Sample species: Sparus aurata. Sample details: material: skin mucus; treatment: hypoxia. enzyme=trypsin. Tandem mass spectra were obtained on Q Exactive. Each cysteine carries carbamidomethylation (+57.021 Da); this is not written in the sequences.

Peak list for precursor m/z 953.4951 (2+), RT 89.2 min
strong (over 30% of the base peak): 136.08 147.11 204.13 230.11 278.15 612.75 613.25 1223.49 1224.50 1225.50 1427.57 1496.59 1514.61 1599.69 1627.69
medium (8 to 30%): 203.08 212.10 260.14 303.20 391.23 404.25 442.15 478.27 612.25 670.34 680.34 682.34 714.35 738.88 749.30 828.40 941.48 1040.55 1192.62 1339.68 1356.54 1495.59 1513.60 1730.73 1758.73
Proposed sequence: GATLSHFNIVNNAYTVGK - 99%
PTMs: none
Formula: C85H132N24O26
Bond coverage: 11 of 17
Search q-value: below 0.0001
From protein: Medium-chain acyl-CoA ligase ACSF2, mitochondrial (ACSF2, A0A671YHJ5)
Location: 268-285
Fragment annotation: y1 +K = 147.11 | y2 +G = 204.13 | y3 +V = 303.20 | y4 +T = 404.25 | y11 = 1192.62 | y13++ +HF = 738.88 | b3 +GAT = 230.11 | b7 = 714.35 | b8 +N = 828.40 | b9 +I = 941.48 | b10 +V = 1040.55 | b13 +NNA = 1339.68 | b13++ = 670.34 | b3-H2O = 212.10 | imm. Y = 136.08
Likely also present: MAEQAERYEDMASLMK, charge 2, m/z 951.92; its peaks: b2 = 203.08 | y2 = 278.15 | y3 = 391.23 | y4 = 478.27 | y6 = 680.34 | b10 = 1223.49